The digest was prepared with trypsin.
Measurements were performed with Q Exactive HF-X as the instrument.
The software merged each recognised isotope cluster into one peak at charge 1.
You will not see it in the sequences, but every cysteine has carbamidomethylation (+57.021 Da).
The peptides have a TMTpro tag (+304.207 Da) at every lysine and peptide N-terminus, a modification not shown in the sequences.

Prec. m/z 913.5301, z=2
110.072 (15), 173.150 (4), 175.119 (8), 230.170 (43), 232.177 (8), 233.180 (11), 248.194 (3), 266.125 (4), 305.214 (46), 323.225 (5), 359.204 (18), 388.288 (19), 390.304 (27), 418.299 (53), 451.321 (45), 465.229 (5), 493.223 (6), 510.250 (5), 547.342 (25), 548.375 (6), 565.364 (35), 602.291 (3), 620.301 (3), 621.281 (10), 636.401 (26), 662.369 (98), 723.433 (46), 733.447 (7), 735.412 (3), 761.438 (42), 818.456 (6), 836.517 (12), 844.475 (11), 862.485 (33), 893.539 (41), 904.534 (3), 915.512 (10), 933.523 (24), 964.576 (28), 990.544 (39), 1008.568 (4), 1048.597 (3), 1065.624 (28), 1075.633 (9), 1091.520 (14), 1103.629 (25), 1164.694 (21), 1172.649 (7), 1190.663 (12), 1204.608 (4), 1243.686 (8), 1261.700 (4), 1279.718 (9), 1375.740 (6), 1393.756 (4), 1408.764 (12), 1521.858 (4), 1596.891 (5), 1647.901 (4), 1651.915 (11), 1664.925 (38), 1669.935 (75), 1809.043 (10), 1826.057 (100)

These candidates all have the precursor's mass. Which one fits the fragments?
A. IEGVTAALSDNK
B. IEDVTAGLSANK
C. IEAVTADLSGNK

B
b and y ions with a match: 8 for A, 22 for B and 9 for C.

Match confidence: 99%
Fragment ions: 305.214 intact tag | 390.304 a1 | 418.299 b1 | 451.321 y1 | 547.342 b2 | 565.364 y2 | 636.401 y3 | 662.369 b3 | 723.433 y4 | 733.447 a4 | 761.438 b4 | 836.517 y5 | 844.475 b5-H2O | 862.485 b5 | 893.539 y6 | 904.534 parent-H2O++ | 915.512 b6-H2O | 933.523 b6 | 964.576 y7 | 990.544 b7 | 1048.597 y8-NH3 | 1065.624 y8 | 1075.633 a8 | 1103.629 b8 | 1164.694 y9 | 1172.649 b9-H2O | 1190.663 b9 | 1243.686 b10-H2O | 1261.700 b10 | 1279.718 y10 | 1375.740 b11 | 1408.764 y11 | 1826.057 parent